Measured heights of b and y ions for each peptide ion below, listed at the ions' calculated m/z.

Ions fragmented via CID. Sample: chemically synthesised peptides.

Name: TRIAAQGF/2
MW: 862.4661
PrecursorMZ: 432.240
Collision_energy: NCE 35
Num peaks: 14
166.0863 31 y1
223.1077 62 y2
258.1561 3 b2
321.1901 4 b6(2+)
349.7008 27 b7(2+)
351.1663 21 y3
371.2401 10 b3
422.2034 9 y4
442.2773 17 b4
493.2405 7 y5
513.3143 38 b5
606.3246 3 y6
641.3729 100 b6
698.3944 46 b7

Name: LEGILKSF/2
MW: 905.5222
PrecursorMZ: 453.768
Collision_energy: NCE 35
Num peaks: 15
166.0863 7 y1
243.1339 48 b2
253.1183 9 y2
300.1554 6 b3
371.2289 1 b7(2+)
381.2133 10 y3
397.2263 2 y7(2+)
413.2395 16 b4
494.2973 31 y4
526.3235 4 b5
607.3813 3 y5
654.4185 8 b6
664.4028 100 y6
741.4505 8 b7
793.4454 6 y7

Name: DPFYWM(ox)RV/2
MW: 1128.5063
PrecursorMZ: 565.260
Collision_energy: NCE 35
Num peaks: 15
213.0870 5 b2
274.1874 7 y2
360.1554 46 b3
385.6863 2 y5(2+)
421.2228 18 y3
459.2206 46 y6(2+)
506.7209 43 b7(2+)
507.7469 32 y7(2+)
523.2188 33 b4
607.3021 100 y4
709.2980 9 b5
770.3654 58 y5
856.3334 5 b6
917.4338 18 y6
1012.4346 2 b7

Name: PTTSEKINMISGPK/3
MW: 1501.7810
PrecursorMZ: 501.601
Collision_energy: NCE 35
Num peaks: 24
199.1077 6 b2
244.1656 2 y2
300.1554 1 b3
301.1870 3 y3
373.6969 1 y7(2+)
379.2082 3 b7(2+)
387.1874 1 b4
388.2191 6 y4
430.2390 2 y8(2+)
436.2296 2 b8(2+)
494.2864 5 y9(2+)
516.2300 2 b5
558.2919 3 b10(2+)
601.8079 1 b11(2+)
602.3237 15 y11(2+)
630.3187 21 b12(2+)
632.3436 7 y6
644.3250 16 b6
652.8476 100 y12(2+)
678.8450 2 b13(2+)
703.3714 56 y13(2+)
746.3865 10 y7
757.4091 2 b7
859.4706 4 y8

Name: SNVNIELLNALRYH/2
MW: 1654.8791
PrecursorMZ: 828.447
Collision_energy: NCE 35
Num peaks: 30
301.1506 12 b3
319.1401 19 y2
415.1936 10 b4
475.2412 44 y3
500.2903 5 y8(2+)
528.2776 16 b5
564.8116 1 y9(2+)
588.3253 35 y4
621.3537 9 y10(2+)
657.3203 11 b6
659.3624 37 y5
669.3804 14 b12(2+)
678.3751 38 y11(2+)
727.9094 22 y12(2+)
750.9121 2 b13(2+)
770.4043 17 b7
773.4053 99 y6
784.9308 8 y13(2+)
883.4883 13 b8
886.4894 64 y7
997.5313 7 b9
999.5734 59 y8
1068.5684 22 b10
1128.6160 100 y9
1181.6525 11 b11
1241.7001 17 y10
1337.7535 61 b12
1355.7430 17 y11
1454.8114 2 y12
1500.8169 70 b13

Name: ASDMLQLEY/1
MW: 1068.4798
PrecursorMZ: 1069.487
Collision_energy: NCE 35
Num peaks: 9
405.1439 1 b4
424.2078 1 y3
518.2279 6 b5
552.2664 8 y4
646.2865 18 b6
665.3505 3 y5
759.3705 47 b7
796.3909 1 y6
888.4131 100 b8